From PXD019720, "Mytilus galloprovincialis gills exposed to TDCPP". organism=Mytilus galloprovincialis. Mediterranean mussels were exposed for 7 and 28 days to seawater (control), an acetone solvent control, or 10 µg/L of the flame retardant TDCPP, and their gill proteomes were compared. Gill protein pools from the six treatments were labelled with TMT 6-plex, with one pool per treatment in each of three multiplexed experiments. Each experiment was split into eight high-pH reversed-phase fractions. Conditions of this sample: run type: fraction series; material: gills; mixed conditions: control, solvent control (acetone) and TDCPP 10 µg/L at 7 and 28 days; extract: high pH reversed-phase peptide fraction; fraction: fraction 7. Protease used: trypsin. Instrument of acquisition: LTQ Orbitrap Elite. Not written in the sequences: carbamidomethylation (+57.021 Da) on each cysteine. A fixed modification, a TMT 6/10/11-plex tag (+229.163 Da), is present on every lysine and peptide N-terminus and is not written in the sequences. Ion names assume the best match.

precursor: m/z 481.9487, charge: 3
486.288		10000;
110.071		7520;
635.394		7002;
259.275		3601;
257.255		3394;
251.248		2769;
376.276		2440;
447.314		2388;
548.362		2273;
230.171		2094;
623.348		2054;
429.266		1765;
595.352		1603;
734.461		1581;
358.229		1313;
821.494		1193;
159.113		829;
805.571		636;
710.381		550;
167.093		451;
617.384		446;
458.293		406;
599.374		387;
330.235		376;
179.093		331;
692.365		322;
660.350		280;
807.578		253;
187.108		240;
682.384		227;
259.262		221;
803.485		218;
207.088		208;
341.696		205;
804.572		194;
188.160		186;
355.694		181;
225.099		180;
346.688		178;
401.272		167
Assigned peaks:
376.28 → y_1
447.31 → y_2
548.36 → y_3
635.39 → y_4
734.46 → y_5
821.49 → y_6
358.23 → b_1
429.27 → b_2
486.29 → b_3
623.35 → b_4
710.38 → b_5
355.69 → b_5 2+
617.38 → y_4-H2O
803.49 → y_6-H2O
692.37 → b_5-H2O
346.69 → b_5-H2O 2+
330.24 → a_1
401.27 → a_2
458.29 → a_3
595.35 → a_4
682.38 → a_5
159.11 → int(SV-CO)
187.11 → int(SV)
207.09 → int(HS-H2O)
225.10 → int(HS)
110.07 → H immonium
230.17 → cleaved tag
Putative peptide: QAGHSVSTAK
Reliability: 99%
Modifications: only the fixed ones
Error: -0.3 ppm
Explained intensity: 79%
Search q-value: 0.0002
Protein match: Uncharacterized protein (MGAL_10B026612, A0A8B6GEI5)
Measured neutral mass: 1442.824 Da